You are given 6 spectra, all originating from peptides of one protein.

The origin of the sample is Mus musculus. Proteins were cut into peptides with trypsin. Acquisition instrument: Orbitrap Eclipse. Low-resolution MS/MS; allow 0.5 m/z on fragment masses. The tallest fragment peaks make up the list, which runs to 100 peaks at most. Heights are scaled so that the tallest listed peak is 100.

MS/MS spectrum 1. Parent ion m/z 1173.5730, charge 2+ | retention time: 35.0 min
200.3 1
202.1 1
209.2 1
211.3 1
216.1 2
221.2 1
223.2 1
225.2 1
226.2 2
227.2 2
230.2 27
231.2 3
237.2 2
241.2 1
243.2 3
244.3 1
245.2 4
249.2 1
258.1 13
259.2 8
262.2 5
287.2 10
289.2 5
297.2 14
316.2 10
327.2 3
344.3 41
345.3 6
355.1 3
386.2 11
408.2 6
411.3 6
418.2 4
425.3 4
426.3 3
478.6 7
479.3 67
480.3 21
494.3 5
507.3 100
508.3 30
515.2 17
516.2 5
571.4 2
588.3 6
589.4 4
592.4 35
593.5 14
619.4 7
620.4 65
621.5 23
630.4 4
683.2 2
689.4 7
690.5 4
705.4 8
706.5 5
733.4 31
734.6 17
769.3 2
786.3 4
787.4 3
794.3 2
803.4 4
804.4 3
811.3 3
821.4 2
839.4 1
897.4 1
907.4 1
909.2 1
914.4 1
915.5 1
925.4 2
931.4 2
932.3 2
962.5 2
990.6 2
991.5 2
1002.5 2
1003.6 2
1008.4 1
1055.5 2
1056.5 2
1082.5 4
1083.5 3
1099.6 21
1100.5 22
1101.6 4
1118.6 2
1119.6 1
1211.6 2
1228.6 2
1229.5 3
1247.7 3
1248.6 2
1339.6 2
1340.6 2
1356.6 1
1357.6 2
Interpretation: [TMT6plex]-GGYILPC[Carbamidomethyl]QEPAQNTYYSR
Est. probability: 99%
Fragment annotation:
245.2,y2-NH3
262.2,y2
287.2,b1
316.2,a2
344.3,b2
408.2,y3-NH3
425.3,y3
479.3,a3
507.3,b3
508.3,b3 M+1
588.3,y4
592.4,a4
620.4,b4
621.5,b4 M+1
689.4,y5
690.5,y5 M+1
705.4,a5
733.4,b5
734.6,b5 M+1
786.3,y6-NH3
803.4,y6
931.4,y7
1002.5,y8
1082.5,y9-NH3
1083.5,y9-NH3 M+1
1099.6,y9
1100.5,b8-H2O
1211.6,y10-NH3
1247.7,b9
1248.6,b9 M+1

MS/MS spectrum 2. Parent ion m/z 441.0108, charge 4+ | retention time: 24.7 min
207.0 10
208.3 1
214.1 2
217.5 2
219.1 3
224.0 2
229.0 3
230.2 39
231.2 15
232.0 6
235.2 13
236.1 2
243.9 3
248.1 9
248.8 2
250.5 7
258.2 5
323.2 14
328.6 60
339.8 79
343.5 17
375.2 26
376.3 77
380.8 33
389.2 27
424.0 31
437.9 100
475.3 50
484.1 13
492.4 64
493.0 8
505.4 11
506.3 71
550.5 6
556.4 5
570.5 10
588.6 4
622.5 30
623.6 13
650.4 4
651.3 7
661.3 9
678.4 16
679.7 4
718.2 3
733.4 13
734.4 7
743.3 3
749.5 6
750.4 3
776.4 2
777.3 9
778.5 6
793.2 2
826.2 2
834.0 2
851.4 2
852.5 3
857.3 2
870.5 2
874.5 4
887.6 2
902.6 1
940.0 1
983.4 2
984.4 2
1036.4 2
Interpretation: [TMT6plex]-RYEVPHQFVK[TMT6plex]
Est. probability: 99%
Fragment annotation:
339.8,b3++
376.3,y1
380.8,b7+++
389.2,b4++
437.9,b5++
475.3,y2
493.0,y6++
506.3,b6++
570.5,b7++
622.5,y3
623.6,y3 M+1
650.4,a3
661.3,b3-NH3
678.4,b3
733.4,y4-NH3
734.4,y4-NH3 M+1
777.3,b4
874.5,b5
887.6,y5

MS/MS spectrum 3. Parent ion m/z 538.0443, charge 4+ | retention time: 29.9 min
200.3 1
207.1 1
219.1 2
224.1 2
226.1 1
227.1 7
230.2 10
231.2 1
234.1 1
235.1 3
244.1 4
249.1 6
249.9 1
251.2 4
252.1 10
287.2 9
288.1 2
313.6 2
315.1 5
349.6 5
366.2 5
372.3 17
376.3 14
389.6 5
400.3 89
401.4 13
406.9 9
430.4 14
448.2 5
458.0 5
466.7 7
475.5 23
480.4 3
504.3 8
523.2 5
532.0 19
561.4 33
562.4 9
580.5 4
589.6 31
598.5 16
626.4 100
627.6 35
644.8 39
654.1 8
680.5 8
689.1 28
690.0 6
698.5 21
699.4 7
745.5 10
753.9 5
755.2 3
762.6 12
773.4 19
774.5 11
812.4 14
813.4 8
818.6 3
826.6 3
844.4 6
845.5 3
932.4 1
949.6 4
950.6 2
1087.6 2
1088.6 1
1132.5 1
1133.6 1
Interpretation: [TMT6plex]-GLPEFAQDLHNHGQK[TMT6plex]
Est. probability: 99%
Fragment annotation:
287.2,b1
372.3,a2
376.3,y1
400.3,b2
401.4,b2 M+1
406.9,y5++
475.5,y6++
504.3,y2
532.0,y7++
561.4,y3
562.4,y3 M+1
589.6,y8++
598.5,a4
626.4,b4
689.1,y10++
698.5,y4
699.4,y4 M+1
745.5,a5
762.6,y11++
773.4,b5
774.5,b5 M+1
812.4,y5
813.4,y5 M+1
844.4,b6
845.5,b6 M+1
949.6,y6
950.6,y6 M+1
1087.6,b8
1088.6,b8 M+1

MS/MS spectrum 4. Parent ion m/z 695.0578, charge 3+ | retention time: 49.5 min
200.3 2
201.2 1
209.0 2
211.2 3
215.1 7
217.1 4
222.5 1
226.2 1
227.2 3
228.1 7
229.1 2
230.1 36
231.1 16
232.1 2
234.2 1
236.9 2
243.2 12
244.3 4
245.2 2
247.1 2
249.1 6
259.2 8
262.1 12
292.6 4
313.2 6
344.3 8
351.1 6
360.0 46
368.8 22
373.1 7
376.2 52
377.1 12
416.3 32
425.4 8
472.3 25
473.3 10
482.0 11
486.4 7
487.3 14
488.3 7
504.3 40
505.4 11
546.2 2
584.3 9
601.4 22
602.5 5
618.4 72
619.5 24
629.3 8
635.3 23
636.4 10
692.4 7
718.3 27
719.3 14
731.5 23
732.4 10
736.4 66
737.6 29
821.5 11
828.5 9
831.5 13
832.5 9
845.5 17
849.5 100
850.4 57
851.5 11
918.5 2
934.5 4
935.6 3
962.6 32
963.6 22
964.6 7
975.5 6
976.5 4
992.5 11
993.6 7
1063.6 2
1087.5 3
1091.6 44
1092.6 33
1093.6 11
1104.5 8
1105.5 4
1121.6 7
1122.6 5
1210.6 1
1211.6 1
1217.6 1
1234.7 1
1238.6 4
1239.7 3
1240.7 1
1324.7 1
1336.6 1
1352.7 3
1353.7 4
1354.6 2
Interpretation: [TMT6plex]-NQYTLIEFNLNQK[TMT6plex]
Est. probability: 99%
Fragment annotation:
344.3,b1
368.8,b4++
376.2,y1
377.1,y1 M+1
425.4,b5++
472.3,b2
473.3,b2 M+1
482.0,b6++
486.4,y2-H2O
487.3,y2-NH3
504.3,y2
505.4,y2 M+1
601.4,y3-NH3
602.5,y3-NH3 M+1
618.4,y3
619.5,y3 M+1
635.3,b3
636.4,b3 M+1
718.3,b4-H2O
719.3,b4-H2O M+1
731.5,y4
732.4,y4 M+1
736.4,b4
737.6,b4 M+1
821.5,a5
828.5,y5-NH3
831.5,b5-H2O
845.5,y5
849.5,b5
850.4,b5 M+1
962.6,b6
963.6,b6 M+1
975.5,y6-NH3
976.5,y6-NH3 M+1
992.5,y6
993.6,y6 M+1
1091.6,b7
1092.6,b7 M+1
1121.6,y7
1122.6,y7 M+1
1234.7,y8
1238.6,b8
1239.7,b8 M+1
1352.7,b9

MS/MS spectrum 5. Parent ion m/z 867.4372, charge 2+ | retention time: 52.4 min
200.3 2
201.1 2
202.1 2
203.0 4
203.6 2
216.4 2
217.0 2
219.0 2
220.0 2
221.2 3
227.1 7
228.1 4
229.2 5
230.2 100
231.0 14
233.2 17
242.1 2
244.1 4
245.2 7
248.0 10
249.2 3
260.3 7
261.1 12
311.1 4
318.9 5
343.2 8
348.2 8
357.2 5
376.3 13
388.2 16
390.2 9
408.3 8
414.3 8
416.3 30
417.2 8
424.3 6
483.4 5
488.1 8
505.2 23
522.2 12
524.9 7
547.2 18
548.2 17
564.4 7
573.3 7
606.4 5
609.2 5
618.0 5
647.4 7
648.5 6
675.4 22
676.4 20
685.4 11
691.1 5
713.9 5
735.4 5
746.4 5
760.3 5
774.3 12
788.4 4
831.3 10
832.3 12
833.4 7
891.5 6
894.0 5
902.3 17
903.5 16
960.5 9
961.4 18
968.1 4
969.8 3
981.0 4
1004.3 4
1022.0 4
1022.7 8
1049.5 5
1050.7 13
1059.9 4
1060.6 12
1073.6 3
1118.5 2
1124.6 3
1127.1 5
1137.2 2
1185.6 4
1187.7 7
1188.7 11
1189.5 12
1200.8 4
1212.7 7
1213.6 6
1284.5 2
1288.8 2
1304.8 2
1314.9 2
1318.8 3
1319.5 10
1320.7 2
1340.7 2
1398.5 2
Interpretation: [TMT6plex]-WMQVGAFYPYSR
Est. probability: 99%
Fragment annotation:
244.1,y2-H2O
388.2,a1
416.3,b1
417.2,b1 M+1
505.2,y4-NH3
522.2,y4
547.2,b2
647.4,a3
675.4,b3
685.4,y5
746.4,a4
774.3,b4
831.3,b5
832.3,y6
833.4,y6 M+1
902.3,b6
960.5,y8
1049.5,b7
1212.7,b8
1213.6,b8 M+1

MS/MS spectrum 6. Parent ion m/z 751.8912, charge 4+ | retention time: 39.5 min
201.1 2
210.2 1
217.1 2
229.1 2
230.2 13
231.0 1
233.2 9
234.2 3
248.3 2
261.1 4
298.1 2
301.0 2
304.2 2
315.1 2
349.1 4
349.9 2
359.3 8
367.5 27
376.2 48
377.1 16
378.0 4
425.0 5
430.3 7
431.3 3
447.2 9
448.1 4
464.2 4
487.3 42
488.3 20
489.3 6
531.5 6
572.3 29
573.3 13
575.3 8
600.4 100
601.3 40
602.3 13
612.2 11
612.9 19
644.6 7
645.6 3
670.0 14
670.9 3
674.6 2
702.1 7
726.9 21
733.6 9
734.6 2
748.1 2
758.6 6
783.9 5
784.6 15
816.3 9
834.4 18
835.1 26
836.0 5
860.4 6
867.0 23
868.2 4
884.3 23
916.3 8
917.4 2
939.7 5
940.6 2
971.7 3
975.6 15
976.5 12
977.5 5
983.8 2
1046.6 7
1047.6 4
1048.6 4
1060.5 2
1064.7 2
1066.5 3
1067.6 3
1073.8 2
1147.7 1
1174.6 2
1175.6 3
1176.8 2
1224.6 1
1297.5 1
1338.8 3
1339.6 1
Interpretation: [TMT6plex]-EAGIPYDAQVTDIDYM[Oxidation]EDK[TMT6plex]K[TMT6plex]
Est. probability: 99%
Fragment annotation:
367.5,y2++
376.2,y1
377.1,y1 M+1
425.0,y3++
430.3,b2
487.3,b3
600.4,b4
601.3,b4 M+1
644.6,y6++
733.6,y2
734.6,y2 M+1
816.3,y9++
860.4,b6
916.3,y11++
975.6,b7
1046.6,b8
1047.6,b8 M+1
1174.6,b9

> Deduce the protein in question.
Sucrase-isomaltase, intestinal (Sis, F8VQM5).